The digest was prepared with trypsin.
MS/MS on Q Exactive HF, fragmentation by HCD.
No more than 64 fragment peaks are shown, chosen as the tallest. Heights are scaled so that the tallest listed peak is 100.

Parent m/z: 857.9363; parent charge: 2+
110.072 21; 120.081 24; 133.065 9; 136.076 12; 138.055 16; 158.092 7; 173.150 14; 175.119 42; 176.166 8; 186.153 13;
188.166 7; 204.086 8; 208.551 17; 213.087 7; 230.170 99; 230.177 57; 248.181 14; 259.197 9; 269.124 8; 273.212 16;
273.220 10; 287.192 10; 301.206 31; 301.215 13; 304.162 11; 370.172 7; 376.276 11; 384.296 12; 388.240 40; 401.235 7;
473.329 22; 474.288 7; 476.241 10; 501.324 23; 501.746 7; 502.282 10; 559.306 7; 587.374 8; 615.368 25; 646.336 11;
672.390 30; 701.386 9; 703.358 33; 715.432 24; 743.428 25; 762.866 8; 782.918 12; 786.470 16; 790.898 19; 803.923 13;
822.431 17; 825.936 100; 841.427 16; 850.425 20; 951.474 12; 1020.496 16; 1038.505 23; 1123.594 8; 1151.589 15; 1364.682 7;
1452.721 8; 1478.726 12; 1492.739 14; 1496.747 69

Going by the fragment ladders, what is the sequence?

The precursor ion at m/z 857.9363 carries charge 2+, so its neutral mass is 1713.858 Da.

b series | from N-terminus | start H+ (1.007):
b1 287.192: +286.185 = G with the terminal +229.16
b(n) 401.235: +114.043 = tentatively N, or G + G
b(n) 502.282: +101.047 = T
b(n) 559.306: +57.024 = G
b(n) 646.336: +87.030 = S
b(n) 703.358: +57.022 = G
b(n) 850.425: +147.067 = F
b(n) 951.474: +101.049 = T
b(n) 1038.505: +87.031 = S
b(n) 1151.589: +113.084 = L/I
Delta (MH+ - H2O - last b): 545.27 = a gap that this step does not resolve

Putting the steps together: [+229.1629]-G<114.043>TGSGFTSL<545.27>. This is not a full sequence. Read L as L or I.

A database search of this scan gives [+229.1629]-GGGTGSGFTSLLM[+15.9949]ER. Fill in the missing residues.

114.043 = GG (calculated 114.043)
545.27 = LM[+15.9949]ER (calculated 545.263)
Its calculated mass is 1713.856 Da, and the precursor gives 1713.858.

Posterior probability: 0.99
Annotated peaks: y1 = 175.119, y2 = 304.162, b1 = 287.192, b3 = 401.235, b4 = 502.282, b5 = 559.306, b6 = 646.336, b7 = 703.358, b8 = 850.425, b9 = 951.474, b10 = 1038.505, b11 = 1151.589, y1-NH3 = 158.092, y14-CH4SO = 1364.682, b10-H2O = 1020.496, a1 = 259.197, a4 = 474.288, a8 = 822.431, a11 = 1123.594, parent-CH4SO++ = 825.936, imm. F = 120.081, whole tag = 230.170